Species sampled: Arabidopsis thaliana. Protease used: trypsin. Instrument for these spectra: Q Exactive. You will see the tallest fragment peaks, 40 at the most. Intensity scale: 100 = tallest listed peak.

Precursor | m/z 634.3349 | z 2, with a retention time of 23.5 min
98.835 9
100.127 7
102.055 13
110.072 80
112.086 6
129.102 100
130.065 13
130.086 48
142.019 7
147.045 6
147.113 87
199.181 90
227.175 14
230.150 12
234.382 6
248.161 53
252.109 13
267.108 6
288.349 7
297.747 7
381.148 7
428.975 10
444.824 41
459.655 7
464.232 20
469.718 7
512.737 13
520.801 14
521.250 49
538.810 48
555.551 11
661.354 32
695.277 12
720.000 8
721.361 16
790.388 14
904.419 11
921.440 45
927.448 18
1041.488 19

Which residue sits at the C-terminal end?
Lysine, K.

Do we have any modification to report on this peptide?
Nope.

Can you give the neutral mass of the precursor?
1266.655 Da [(m/z − 1.00728) × 2].

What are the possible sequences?
LINHENAEVTK
Probability correct: 99%
Not ruled out: -

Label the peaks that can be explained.
147.113  y1 +K
248.161  y2 +T
661.354  y6
790.388  y7 +E
927.448  y8 +H
464.232  y8++
1041.488  y9 +N
521.250  y9++
227.175  b2 +LI
721.361  b6
921.440  b8 +AE
129.102  y1-H2O
130.086  y1-NH3
230.150  y2-H2O
512.737  y9-NH3++
904.419  b8-NH3
199.181  a2
252.109  NH internal
267.108  HE internal
381.148  NHE internal
102.055  immonium E
110.072  immonium H

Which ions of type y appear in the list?
y1, y2, y6, y7, y8 and y9.

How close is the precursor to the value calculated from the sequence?
Against the calculated m/z of 634.3357, the error is -1.2 ppm.

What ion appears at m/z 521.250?
m/z: 521.250 | Ion: y9++ | Description: the last 9 residues (NHENAEVTK), charge 2+

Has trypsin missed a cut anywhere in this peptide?
No site was missed.